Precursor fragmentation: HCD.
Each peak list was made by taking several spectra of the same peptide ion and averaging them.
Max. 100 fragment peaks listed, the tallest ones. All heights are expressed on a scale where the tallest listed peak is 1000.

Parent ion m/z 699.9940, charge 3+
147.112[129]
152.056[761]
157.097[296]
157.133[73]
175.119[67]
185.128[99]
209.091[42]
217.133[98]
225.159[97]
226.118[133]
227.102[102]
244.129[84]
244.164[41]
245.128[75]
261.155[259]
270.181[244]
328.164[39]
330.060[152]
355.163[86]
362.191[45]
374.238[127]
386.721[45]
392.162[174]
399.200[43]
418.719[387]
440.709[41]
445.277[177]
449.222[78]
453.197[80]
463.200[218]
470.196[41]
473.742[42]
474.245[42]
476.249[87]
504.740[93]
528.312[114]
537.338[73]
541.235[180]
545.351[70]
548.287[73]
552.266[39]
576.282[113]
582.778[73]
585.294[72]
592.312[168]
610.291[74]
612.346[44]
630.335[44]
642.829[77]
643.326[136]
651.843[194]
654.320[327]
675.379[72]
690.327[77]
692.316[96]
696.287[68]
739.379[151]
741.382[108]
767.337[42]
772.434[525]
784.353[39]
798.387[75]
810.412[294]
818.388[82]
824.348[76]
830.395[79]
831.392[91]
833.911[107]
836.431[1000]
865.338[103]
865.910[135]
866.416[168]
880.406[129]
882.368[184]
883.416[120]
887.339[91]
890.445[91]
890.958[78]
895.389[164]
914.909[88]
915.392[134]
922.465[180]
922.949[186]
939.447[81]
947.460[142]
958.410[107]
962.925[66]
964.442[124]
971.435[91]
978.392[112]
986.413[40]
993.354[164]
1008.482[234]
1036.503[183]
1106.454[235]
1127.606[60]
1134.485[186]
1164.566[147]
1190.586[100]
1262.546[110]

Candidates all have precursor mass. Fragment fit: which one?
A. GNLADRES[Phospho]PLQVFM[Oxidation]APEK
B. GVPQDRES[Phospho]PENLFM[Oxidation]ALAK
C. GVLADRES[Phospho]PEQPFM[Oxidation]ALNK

Choice C, GVLADRES[Phospho]PEQPFM[Oxidation]ALNK.

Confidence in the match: almost certain, 99%
What each peak is:
836.43,y7
772.43,y7-CH4SO
418.72,y7^2+
157.10,b2
810.41,b8-H3PO4
261.16,y2
270.18,b3
463.20,PFM[Oxidation]A internal
1134.49,b10
1036.50,b10-H3PO4
445.28,y4
392.16,PFM[Oxidation] internal
592.31,y5
866.42,y15-H3PO4^2+ M+1
739.38,y6
1164.57,b11-H3PO4
947.46,y8-NH3
865.91,y15-H3PO4^2+
147.11,y1
374.24,y3
528.31,y5-CH4SO
576.28,PFM[Oxidation]AL internal
1262.55,b11
741.38,b7
1190.59,y10
971.44,y16^2+
355.16,PEQ internal
244.13,y2-NH3
939.45,y16-CH4SO^2+
830.40,y14-H3PO4^2+
690.33,PFM[Oxidation]ALN internal
675.38,y6-CH4SO
962.93,y16-NH3^2+
386.72,y7-CH4SO^2+
362.19,b7-H2O^2+
612.35,b6